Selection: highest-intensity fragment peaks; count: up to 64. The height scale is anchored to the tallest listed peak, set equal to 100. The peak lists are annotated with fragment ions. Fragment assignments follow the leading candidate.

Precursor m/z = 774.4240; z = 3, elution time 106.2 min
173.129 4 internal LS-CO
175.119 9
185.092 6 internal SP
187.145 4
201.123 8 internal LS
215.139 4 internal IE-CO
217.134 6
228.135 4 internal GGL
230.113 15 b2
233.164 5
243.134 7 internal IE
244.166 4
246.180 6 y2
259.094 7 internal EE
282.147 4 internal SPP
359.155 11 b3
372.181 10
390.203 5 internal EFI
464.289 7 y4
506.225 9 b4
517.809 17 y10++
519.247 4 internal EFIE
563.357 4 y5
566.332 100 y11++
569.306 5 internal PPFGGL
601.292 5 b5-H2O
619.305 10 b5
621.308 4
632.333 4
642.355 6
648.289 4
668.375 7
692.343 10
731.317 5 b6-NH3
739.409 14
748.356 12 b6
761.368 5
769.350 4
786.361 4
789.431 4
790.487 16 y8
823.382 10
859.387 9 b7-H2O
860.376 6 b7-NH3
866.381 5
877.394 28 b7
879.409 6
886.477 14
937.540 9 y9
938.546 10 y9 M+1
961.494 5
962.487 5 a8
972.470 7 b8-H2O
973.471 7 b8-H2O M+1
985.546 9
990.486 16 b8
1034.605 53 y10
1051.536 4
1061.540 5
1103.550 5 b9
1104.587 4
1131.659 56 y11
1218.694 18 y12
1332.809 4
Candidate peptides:
1. TQEFIEELLSPPFGGLVAFVK | 99%
Error: +6.3 ppm
Share of listed intensity explained: 75%
Backbone bonds with an ion: 15 of 20
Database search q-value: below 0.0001
Species: Homo sapiens

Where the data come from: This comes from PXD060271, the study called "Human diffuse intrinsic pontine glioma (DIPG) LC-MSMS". Species: Homo sapiens. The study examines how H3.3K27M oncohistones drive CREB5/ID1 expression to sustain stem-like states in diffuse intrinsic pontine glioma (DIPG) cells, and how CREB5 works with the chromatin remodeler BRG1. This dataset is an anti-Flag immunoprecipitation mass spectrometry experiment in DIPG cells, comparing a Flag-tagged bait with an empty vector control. The enzyme used for digestion was trypsin. MS2 spectra: HCD, acquired on Q Exactive HF.